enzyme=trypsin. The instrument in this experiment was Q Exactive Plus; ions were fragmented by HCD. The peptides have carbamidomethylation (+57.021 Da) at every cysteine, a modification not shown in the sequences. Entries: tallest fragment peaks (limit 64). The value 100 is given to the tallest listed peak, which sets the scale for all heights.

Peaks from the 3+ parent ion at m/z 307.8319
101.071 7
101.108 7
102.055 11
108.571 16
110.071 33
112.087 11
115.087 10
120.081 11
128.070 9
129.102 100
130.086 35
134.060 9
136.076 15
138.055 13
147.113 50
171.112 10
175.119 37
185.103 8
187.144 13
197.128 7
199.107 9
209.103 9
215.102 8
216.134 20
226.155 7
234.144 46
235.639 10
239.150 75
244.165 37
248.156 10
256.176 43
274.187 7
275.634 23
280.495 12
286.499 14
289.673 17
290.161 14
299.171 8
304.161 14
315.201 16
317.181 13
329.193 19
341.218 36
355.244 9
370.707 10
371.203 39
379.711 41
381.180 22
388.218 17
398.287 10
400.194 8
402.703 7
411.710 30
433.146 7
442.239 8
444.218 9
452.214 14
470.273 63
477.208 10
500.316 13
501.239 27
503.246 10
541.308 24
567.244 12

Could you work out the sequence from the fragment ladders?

The precursor at m/z 307.8319, charge 3+, has a neutral mass of 920.474 Da.

The y series goes from the C-terminus, and its starting value is water plus a proton (19.018):
y1 147.113: +128.095 = K
y2 234.144: +87.031 = S
y3 381.180: +147.036 = M(+15.99)
y4 452.214: +71.034 = A
y5 567.244: +115.030 = D
Subtract the last y ion from the whole peptide (MH+): 354.24 = an unread stretch

b ladder from the N-terminus, baseline proton = 1.007:
b2 256.176: +255.169 = a mass that would fit R + V
b3 355.244: +99.068 = V
b4 470.273: +115.029 = D
b5 541.308: +71.035 = A
From: last b ion; to: whole peptide (MH+ - H2O); difference: 362.16 = an unread stretch

Sequence with mass gaps: [255.169 Da]VDAM(ox)SK.

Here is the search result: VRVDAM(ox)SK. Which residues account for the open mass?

- VR: calculated 255.170, observed 255.169
Peptide mass: 920.475 Da (calculated).

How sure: high
Fragment matches: y1 147.113, y2 234.144, y3 381.180, y4 452.214, y5 567.244, y7++ 411.710, b2 256.176, b3 355.244, b4 470.273, b4++ 235.639, b5 541.308, y1-H2O 129.102, y1-NH3 130.086, y2-H2O 216.134, y2-H2O++ 108.571, y3-CH4SO 317.181, y4-CH4SO 388.218, y5-CH4SO 503.246, y7-CH4SO++ 379.711, y7-H2O++ 402.703, b2-NH3 239.150, b2-NH3++ 120.081, precursor-CH4SO+++ 286.499, internal RVD 371.203, internal RVDA 442.239, immonium K 101.108, immonium R-NH3 112.087